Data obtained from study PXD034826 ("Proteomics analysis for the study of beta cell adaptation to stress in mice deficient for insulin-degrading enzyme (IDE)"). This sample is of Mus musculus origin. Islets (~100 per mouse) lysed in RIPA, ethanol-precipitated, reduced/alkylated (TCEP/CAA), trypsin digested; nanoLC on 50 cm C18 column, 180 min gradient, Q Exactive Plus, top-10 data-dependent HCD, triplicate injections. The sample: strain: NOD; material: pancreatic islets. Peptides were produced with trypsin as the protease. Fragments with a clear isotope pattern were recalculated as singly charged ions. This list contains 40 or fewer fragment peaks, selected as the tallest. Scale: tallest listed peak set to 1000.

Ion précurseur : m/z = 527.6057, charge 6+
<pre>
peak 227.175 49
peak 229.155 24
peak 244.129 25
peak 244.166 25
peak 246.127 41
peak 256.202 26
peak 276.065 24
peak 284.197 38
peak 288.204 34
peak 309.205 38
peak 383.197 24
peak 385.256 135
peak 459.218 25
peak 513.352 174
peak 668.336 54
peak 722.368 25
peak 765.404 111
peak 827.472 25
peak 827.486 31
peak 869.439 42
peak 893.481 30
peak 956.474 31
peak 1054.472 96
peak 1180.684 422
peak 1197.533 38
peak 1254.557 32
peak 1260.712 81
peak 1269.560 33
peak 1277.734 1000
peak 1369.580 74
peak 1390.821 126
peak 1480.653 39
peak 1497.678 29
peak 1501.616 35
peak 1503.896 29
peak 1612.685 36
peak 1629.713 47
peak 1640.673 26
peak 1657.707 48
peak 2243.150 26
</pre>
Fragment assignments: 288.204: y2 | 385.256: y3 | 513.352: y4 | 1180.684: y10 | 1277.734: y11 | 1390.821: y12 | 1503.896: y13 | 2243.150: y19 | 244.129: b2 | 459.218: b5 | 1269.560: b13 | 1497.678: b15 | 1657.707: b16 | 1260.712: y11-NH3 | 1480.653: b15-NH3 | 1640.673: b16-NH3 | 1629.713: a16 | 227.175: int LL | 276.065: int DC(cam) | 668.336: int PTRPTD
Proposed peptide: KDGSASGTTLLEALDC(cam)ILPPTRPTDKPLR and a calcium ion in place of two protons (+37.947 Da), position not fixed by the fragments 0.40; or another sequence or form 0.60
Observed mass: 3159.591 Da